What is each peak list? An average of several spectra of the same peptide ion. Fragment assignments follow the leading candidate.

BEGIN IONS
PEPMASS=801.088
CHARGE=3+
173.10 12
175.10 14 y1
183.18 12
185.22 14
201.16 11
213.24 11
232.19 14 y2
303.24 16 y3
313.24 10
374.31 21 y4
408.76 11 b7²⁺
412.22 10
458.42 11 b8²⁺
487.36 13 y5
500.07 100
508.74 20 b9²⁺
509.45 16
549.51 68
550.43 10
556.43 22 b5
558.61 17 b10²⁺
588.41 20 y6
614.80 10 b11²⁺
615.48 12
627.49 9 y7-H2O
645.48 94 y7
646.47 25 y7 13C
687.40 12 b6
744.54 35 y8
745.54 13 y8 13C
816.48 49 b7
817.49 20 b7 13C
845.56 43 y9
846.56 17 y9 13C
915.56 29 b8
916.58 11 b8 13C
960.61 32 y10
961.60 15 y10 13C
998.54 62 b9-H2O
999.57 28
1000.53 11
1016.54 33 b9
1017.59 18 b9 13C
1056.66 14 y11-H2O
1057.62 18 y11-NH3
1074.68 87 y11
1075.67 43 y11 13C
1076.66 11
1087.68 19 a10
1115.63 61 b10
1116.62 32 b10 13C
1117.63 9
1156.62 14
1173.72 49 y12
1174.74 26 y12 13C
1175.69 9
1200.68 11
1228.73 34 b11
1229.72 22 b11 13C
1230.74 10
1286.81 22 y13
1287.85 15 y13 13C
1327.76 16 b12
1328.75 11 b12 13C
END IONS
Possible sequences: {"RQGVDMEVTVLVNDTVGTLAAGR": "almost certain, 99%"}
Modified residues: none
Chemical formula: C100H173N31O35S
Intensity explained: 75%
Backbone bonds with an ion: 18 of 22

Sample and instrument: The biological source of the sample is Zea mays. Tandem mass spectra were obtained by HCD. Fragments were measured at unit resolution, so match them within 0.5 m/z.